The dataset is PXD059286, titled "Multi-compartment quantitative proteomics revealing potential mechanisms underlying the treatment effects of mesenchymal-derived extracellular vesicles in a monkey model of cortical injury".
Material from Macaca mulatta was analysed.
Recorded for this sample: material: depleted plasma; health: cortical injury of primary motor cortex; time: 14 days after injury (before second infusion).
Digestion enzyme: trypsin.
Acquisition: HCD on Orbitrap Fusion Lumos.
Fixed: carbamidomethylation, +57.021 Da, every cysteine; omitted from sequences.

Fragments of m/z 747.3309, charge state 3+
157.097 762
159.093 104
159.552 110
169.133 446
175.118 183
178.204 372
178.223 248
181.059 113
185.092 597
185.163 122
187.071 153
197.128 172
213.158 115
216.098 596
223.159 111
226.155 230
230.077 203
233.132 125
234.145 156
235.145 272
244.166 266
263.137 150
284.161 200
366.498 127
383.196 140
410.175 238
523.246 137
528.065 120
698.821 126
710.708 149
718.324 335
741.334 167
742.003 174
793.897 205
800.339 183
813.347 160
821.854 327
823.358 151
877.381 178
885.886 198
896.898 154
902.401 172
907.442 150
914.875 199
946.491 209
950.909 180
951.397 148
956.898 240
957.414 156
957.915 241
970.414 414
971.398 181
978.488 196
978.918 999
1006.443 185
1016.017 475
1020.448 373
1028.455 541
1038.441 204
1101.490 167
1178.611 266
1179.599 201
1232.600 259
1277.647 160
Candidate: SPVGEQPILNEHTFCAGMSK plus a calcium ion in place of two protons (+37.947 Da), site not determined (40%)
Neutral mass: 2238.971 Da
Peak labels:
157.097 762 a2
159.093 104 n/a
159.552 110 n/a
169.133 446 n/a
175.118 183 n/a
178.204 372 n/a
178.223 248 n/a
181.059 113 n/a
185.092 597 b2
185.163 122 n/a
187.071 153 n/a
197.128 172 n/a
213.158 115 n/a
216.098 596 n/a
223.159 111 n/a
226.155 230 n/a
230.077 203 n/a
233.132 125 n/a
234.145 156 y2
235.145 272 n/a
244.166 266 n/a
263.137 150 n/a
284.161 200 b3
366.498 127 n/a
383.196 140 internal-PVGE
410.175 238 n/a
523.246 137 n/a
528.065 120 n/a
698.821 126 n/a
710.708 149 n/a
718.324 335 y19³⁺
741.334 167 precursor-H2O³⁺
742.003 174 n/a
793.897 205 n/a
800.339 183 y7
813.347 160 y14-NH3²⁺
821.854 327 y14²⁺
823.358 151 n/a
877.381 178 y15-NH3²⁺
885.886 198 y15²⁺
896.898 154 n/a
902.401 172 n/a
907.442 150 n/a
914.875 199 n/a
946.491 209 n/a
950.909 180 n/a
951.397 148 n/a
956.898 240 n/a
957.414 156 n/a
957.915 241 n/a
970.414 414 y17-NH3²⁺
971.398 181 n/a
978.488 196 n/a
978.918 999 y17²⁺
1006.443 185 n/a
1016.017 475 n/a
1020.448 373 y9-H2O
1028.455 541 y18²⁺
1038.441 204 y9
1101.490 167 n/a
1178.611 266 n/a
1179.599 201 n/a
1232.600 259 n/a
1277.647 160 n/a